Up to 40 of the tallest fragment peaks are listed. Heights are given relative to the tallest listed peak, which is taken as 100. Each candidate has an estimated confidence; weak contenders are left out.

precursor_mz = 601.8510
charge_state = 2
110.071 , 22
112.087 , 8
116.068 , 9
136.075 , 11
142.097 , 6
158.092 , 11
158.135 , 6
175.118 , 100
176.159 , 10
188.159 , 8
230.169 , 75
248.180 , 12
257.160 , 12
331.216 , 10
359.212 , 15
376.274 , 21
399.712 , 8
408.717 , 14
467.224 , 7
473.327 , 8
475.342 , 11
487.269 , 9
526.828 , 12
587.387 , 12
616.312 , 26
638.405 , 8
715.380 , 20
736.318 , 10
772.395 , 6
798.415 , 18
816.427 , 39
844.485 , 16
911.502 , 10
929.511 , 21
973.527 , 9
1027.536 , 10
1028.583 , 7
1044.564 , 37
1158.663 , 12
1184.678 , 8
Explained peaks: y1 (175.12), cleaved tag (230.17), b5 (816.43), b3 (616.31), b6 (929.51), b4 (715.38), b5-H2O (798.42), y7 (844.49), b1 (359.21), y2-NH3 (257.16), y5 (587.39), y1-NH3 (158.09), a1 (331.22), b6-H2O (911.50), b2 (487.27), R-NH3 immonium (112.09), b7 (1028.58)
Top candidate: [TMT6plex]-EQEVTLVR
Assignment confidence: 99%
Modifications: a TMT 6/10/11-plex tag on the N-terminus; Formula: C49[13C]4H92N13[15N]O17; Calculated monoisotopic mass: 1201.6869 Da; Error: +0.4 ppm; Matched intensity: 61%; Cleavages seen: 7 of 7; Organism: Nematostella vectensis; Observed mass: 1201.687 Da; Residues the ladder does not order: none

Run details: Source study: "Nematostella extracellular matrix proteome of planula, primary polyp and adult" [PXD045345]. The sample was sourced from Nematostella vectensis. Experimental condition: material: decellularized mesoglea (extracellular matrix). Digested with trypsin. Analysis was carried out on Q Exactive.